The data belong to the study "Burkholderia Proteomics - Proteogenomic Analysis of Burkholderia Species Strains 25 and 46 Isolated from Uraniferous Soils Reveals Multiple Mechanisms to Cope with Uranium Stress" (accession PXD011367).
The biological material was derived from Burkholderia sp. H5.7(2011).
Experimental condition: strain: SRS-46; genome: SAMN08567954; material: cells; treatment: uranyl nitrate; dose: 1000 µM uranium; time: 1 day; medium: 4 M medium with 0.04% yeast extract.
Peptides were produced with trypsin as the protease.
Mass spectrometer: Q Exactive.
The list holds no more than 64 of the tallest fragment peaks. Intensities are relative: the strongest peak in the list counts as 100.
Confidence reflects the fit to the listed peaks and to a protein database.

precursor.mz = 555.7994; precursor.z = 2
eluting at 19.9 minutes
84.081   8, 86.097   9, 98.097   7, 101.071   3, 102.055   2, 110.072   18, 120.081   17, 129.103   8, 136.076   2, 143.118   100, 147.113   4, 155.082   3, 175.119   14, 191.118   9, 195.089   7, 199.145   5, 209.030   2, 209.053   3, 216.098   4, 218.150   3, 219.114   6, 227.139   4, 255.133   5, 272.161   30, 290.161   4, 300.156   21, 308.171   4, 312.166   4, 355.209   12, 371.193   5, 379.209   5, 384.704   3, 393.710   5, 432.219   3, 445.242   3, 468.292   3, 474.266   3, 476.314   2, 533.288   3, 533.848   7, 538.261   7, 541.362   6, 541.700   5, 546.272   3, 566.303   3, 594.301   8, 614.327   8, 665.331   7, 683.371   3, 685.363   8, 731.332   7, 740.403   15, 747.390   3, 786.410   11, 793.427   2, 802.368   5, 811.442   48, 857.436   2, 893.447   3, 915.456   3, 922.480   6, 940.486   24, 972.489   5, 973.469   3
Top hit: [Carbamidomethyl]-IEAGQSLHAK
Assignment confidence: medium
Ions assigned: a1 = 143.118 | y8 = 811.442 | a2 = 272.161 | y9 = 940.486 | b2 = 300.156 | immonium H = 110.072 | y7 = 740.403 | y3 = 355.209 | immonium L/I = 86.097 | immonium K-NH3 = 84.081 | y1-H2O = 129.103 | b5-H2O = 538.261 | y9-H2O = 922.480 | b3 = 371.193 | int(QS) = 216.098 | y1 = 147.113 | y2 = 218.150 | immonium Q = 101.071 | y4 = 468.292 | b8 = 893.447 | immonium E = 102.055 | y8-H2O = 793.427